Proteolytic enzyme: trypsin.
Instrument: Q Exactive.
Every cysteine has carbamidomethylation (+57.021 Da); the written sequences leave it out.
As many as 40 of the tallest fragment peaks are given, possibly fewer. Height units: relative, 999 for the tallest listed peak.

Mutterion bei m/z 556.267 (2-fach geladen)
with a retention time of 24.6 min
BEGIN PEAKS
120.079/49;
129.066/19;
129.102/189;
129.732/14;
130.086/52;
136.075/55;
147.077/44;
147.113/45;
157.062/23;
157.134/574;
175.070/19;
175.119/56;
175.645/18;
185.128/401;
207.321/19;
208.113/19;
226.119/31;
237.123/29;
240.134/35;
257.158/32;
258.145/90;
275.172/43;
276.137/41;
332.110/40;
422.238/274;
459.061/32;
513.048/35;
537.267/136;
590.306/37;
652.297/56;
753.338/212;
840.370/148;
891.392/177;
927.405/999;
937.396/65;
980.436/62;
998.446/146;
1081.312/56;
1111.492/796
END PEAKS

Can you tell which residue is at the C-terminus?
Lysine (K)

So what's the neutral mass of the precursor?
1110.519 Da, where the mass equals 2 times (m/z − 1.00728).

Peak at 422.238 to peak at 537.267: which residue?
The match is aspartate (D): gap 115.029, residue mass 115.027.

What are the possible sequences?
LASSTDDFQK (99%)

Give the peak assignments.
mz,ion
147.113,y1
275.172,y2
422.238,y3
537.267,y4
652.297,y5
753.338,y6
840.370,y7
927.405,y8
998.446,y9
185.128,b2
129.102,y1-H2O
130.086,y1-NH3
257.158,y2-H2O
258.145,y2-NH3
980.436,y9-H2O
157.134,a2
147.077,int(SS-CO)
157.062,int(SS-H2O)
175.070,int(SS)
332.110,int(TDD)
120.079,imm(F)

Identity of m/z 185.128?
Peak at m/z 185.128, assigned b2: the first 2 residues (LA), charge 1+.

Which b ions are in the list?
b2.